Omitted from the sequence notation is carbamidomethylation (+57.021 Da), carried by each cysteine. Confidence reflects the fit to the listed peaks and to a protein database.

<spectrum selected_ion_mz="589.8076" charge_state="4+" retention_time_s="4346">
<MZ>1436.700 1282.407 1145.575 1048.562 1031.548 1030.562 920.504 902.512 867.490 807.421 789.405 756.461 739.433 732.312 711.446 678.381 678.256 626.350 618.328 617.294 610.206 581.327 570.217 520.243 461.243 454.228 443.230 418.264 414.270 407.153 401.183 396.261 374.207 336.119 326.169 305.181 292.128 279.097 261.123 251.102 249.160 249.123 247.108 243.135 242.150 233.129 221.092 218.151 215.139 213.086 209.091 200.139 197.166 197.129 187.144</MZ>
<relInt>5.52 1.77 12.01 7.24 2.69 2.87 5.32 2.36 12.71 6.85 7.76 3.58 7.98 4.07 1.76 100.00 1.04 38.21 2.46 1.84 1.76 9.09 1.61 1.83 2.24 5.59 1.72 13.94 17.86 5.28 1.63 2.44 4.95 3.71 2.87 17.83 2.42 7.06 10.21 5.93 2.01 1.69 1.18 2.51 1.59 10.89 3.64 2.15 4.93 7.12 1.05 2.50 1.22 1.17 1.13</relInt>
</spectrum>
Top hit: KATLPDLQYDYGALEPYISAK, 99%
Calculated mass: 2355.1998 Da | Precursor mass error: +0.6 ppm | Intensity explained: 92% | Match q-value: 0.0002 | Species: Sordaria macrospora | Measured neutral mass: 2355.201 Da | Specificity: one end was not made by the enzyme
Interpreted peaks:
  218.15 y2
  305.18 y3
  418.26 y4
  581.33 y5
  678.38 y6
  807.42 y7
  920.50 y8
  1048.56 y10
  200.14 b2
  414.27 b4
  626.35 b6
  739.43 b7
  867.49 b8
  1030.56 b9
  1145.58 b10
  1436.70 b13
  789.41 y7-18
  396.26 b4-18
  187.14 int TL-28
  197.13 int TL-18
  213.09 int PD
  215.14 int TL
  221.09 int YG
  233.13 int PY-28
  242.15 int LQ
  243.14 int LE
  251.10 int YD-28
  261.12 int PY
  279.10 int YD
  292.13 int QY
  326.17 int LPD
  336.12 int DYG
  374.21 int PYI
  407.15 int QYD
  454.23 int PDLQ
  570.22 int QYDY
  617.29 int PDLQY
  732.31 int PDLQYD

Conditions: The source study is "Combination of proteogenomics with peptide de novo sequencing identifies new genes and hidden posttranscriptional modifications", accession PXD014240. The biological material was derived from Sordaria macrospora. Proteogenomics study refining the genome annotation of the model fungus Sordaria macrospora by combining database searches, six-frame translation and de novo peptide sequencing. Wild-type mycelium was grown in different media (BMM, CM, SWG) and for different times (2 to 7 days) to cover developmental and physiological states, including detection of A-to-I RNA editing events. Conditions of this sample: strain: R19027 (wild type); genotype: wild type; genome: PRJNA391581; material: mycelium; time: 7 days; medium: BMM liquid medium; method: trypsin digestion, pH 8. The digest was prepared with trypsin.